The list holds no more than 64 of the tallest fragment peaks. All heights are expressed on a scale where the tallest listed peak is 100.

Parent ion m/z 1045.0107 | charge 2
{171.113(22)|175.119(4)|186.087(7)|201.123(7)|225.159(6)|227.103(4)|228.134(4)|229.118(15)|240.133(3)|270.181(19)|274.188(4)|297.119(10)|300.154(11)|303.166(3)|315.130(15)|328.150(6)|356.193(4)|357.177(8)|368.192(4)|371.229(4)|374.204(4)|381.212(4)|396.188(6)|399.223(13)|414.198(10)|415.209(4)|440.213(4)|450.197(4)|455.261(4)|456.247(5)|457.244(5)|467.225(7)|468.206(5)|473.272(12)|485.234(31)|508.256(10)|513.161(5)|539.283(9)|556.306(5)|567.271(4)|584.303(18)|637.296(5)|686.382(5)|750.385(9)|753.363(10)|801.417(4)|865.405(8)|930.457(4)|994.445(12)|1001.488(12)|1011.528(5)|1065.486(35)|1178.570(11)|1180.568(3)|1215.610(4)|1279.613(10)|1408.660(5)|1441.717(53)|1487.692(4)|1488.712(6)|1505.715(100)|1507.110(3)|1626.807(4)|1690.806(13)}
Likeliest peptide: VAVEGQPETIAEDIESM[Oxidation]VR
Confidence: near certain
Other candidates: none
Chemical formula: C87H145N23O34S; Mass error: +1.1 ppm; Cleavages seen: 16 of 18; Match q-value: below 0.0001; Residues whose order the peaks leave open: V1-A2, S16-M17
Peaks accounted for: y1+ (175.119), y2+ (274.188), y4+ (508.256), y5+ (637.296), y6+ (750.385), y7+ (865.405), y8+ (994.445), y9+ (1065.486), y10+ (1178.570), y11+ (1279.613), y12+ (1408.660), y13+ (1505.715), y13++ (753.363), y15+ (1690.806), b2+ (171.113), b3+ (270.181), b4+ (399.223), b5+ (456.247), b6+ (584.303), y6-CH4SO+ (686.382), y8-CH4SO+ (930.457), y9-CH4SO+ (1001.488), y13-CH4SO+ (1441.717), y13-H2O+ (1487.692), b4-H2O+ (381.212), b6-NH3+ (567.271), a4+ (371.229), a6+ (556.306), internal GQ (186.087), internal VE-CO (201.123), internal PE (227.103), internal VE (229.118), internal EGQ-H2O (297.119), internal AVE (300.154), internal EGQ (315.130), internal PET (328.150), internal AVEG (357.177), internal VEGQ (414.198)

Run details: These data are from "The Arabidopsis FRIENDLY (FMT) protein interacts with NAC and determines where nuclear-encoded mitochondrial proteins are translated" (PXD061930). Species sampled: Arabidopsis thaliana. The sample: material: seedlings; time: 8 days growth, 6 h biotin labelling; medium: liquid medium; extract: streptavidin-purified biotinylated proteins, on-bead trypsin digest. Proteins were cut into peptides with trypsin. The instrument used was Q Exactive Plus.